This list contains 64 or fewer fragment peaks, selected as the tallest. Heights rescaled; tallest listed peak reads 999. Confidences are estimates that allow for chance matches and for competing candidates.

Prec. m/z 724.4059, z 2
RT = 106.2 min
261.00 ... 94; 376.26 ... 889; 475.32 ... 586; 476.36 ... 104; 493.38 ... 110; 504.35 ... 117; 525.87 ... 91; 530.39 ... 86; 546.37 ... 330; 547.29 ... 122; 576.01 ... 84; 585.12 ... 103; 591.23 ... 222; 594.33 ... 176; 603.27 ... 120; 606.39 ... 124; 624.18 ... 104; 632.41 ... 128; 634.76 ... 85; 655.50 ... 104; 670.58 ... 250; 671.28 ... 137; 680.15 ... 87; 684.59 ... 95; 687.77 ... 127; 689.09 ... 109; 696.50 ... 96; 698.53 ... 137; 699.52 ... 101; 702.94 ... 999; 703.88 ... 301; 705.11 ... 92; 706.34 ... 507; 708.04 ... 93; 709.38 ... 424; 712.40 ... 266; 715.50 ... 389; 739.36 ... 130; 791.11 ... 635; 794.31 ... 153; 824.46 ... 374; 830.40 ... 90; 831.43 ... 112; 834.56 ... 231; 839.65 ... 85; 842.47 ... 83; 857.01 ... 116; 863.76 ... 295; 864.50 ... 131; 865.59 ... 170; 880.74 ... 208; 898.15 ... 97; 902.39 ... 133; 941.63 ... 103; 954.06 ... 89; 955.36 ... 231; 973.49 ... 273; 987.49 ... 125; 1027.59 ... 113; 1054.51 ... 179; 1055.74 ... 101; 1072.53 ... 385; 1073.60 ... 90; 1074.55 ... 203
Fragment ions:
261.00 b2
376.26 y1
475.32 y2
476.36 y2 isotope
546.37 y3
547.29 y3 isotope
594.33 y8++
606.39 b5-H2O
709.38 y4
715.50 parent-H2O++
739.36 b6
824.46 y5
902.39 b7
955.36 b8-H2O
973.49 b8
987.49 y6
1054.51 b9-H2O
1072.53 b9
1073.60 b9 isotope
1074.55 y7
Shortlist: {"LFLSYDYAVK[+229.1629]": "99%"}
PTMs: a TMT 6/10/11-plex tag on K10; Elemental formula: C68[13C]4H107N12[15N]O18; Theoretical neutral mass: 1446.7962 Da; Precursor error: +0.8 ppm; Backbone bonds with an ion: 8 of 9; Species: Homo sapiens; Observed mass: 1446.797 Da; Order not fixed by the main ion series: L1-F2

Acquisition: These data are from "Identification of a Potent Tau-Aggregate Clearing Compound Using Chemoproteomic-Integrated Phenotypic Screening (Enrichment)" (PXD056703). Biological source: Homo sapiens. Digestion was done with trypsin. The instrument was Orbitrap Fusion Lumos, and the fragmentation method was CID. The fragment scans are low resolution (about ±0.5 m/z).